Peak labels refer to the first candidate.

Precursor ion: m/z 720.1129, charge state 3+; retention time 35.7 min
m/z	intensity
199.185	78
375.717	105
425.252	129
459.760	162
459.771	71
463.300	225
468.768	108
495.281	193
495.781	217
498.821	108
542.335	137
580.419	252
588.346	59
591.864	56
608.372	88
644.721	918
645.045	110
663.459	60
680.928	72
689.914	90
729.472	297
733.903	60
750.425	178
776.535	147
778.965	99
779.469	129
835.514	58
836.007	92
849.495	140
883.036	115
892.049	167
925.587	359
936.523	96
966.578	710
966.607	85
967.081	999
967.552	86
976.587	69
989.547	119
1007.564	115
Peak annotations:
729.472 → y6
925.587 → y8 +PV
463.300 → y8++
498.821 → y9++ +A
542.335 → y10++ +S
591.864 → y11++ +V
966.578 → y19++
644.721 → y19+++
976.587 → b10
892.049 → b18++
608.372 → b13-H2O++
883.036 → b18-H2O++
580.419 → internal PKKLL
663.459 → internal PVPKKL
967.081 → y19++ M+1
Peptide: LIPAPRGTGIVSAPVPKKLLM
Certainty: strong, 90%
Not ruled out: -
PTMs: none; Formula: C100H176N26O24S; Theoretical neutral mass: 2157.3072 Da; Explained intensity: 62%; Bonds covered: 7 of 20; From protein: Small ribosomal subunit protein uS5 (Rps2, P25444); Protein positions: 195-215; Observed mass: 2157.317 Da

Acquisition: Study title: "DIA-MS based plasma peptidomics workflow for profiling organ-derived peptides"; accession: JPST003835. Sampled organism(s): Mus musculus. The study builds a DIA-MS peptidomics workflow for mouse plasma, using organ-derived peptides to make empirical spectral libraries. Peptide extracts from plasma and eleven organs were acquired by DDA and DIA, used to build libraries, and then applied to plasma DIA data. No protease step here; the peptides were measured undigested. Spectra from timsTOF HT.